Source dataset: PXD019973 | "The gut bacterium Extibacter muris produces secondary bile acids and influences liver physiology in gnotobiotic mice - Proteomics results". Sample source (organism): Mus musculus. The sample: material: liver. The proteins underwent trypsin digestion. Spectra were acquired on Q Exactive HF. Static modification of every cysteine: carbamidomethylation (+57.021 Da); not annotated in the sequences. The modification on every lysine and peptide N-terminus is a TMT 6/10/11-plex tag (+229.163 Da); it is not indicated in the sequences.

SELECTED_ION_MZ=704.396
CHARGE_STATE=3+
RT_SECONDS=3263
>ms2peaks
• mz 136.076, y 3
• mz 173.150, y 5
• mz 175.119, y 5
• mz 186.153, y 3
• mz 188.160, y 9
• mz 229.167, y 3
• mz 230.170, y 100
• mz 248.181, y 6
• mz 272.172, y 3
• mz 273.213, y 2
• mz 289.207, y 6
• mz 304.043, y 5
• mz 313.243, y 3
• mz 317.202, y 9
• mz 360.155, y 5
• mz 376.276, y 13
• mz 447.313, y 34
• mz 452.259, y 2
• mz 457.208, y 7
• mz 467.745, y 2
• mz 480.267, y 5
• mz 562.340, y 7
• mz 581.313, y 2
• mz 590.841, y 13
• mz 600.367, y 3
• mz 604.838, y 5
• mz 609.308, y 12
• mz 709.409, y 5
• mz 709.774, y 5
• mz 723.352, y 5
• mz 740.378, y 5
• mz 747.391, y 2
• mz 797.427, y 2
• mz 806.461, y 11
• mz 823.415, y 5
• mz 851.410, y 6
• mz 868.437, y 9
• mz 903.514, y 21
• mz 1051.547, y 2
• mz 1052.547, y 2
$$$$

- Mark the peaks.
  376.276 y1, 447.313 y2, 562.340 y3, 709.409 y4, 806.461 y5, 903.514 y6, 452.259 y6^2+, 317.202 b1, 480.267 b2, 609.308 b3, 723.352 b4, 851.410 b5, 604.838 b6^2+, 289.207 a1, 581.313 a3, 823.415 a5, 360.155 int PFD, 457.208 int PPFD, 600.367 int NQK, 136.076 immonium Y, 230.170 intact tag

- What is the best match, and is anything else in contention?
  SYENQKPPFDAK, 99%

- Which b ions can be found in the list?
  b1, b2, b3, b4, b5 and b6.

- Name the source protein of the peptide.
  NADPH--cytochrome P450 reductase (Por, P37040), residues 268 to 279.